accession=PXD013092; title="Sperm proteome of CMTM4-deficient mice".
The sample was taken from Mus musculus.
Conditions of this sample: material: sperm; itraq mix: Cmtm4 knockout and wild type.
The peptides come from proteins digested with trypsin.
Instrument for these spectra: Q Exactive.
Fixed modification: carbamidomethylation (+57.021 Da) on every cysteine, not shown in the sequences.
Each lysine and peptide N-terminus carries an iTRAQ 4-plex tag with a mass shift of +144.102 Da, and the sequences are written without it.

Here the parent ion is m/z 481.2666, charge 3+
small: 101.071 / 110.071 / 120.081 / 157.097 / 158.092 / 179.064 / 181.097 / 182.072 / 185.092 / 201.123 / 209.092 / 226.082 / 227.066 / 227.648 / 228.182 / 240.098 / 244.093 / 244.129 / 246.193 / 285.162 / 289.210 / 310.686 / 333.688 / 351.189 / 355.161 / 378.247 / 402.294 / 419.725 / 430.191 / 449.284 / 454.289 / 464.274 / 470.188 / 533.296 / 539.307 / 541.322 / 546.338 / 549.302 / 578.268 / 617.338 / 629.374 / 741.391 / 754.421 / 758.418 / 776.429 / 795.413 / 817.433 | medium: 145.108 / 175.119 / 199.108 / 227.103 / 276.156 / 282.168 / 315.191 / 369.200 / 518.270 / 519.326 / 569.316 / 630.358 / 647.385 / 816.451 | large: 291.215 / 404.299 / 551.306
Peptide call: HSLSPEQDIK
Match confidence: very strong
Mods: only the fixed ones
Molecular formula: C57[13C]6H104N16[15N]2O20
Theoretical neutral mass: 1440.7816 Da
Stretches of unproven order: L3-S4
What each peak is: y(1) 291.215, y(2) 404.299, b(4)-H2O 551.306, y(3) 519.326, b(4) 569.316, y(4)-NH3 630.358, PE internal 227.103, b(2) 369.200, PE-CO internal 199.108, tag ion 145.108, b(1) 282.168, y(4) 647.385, b(4)-H2O++ 276.156, y(4)-H2O++ 315.191, b(3)-H2O 464.274, b(5)++ 333.688, a(3) 454.289, y(5) 776.429, y(5)-H2O 758.418, H immonium 110.071, b(4)++ 285.162, PEQ internal 355.161, y(4)-H2O 629.374, b(6) 795.413, Q immonium 101.071, SL internal 201.123, a(4) 541.322, SP internal 185.092, PEQD internal 470.188, b(2)-H2O 351.189, QD internal 244.093, SP-CO internal 157.097, PE-H2O internal 209.092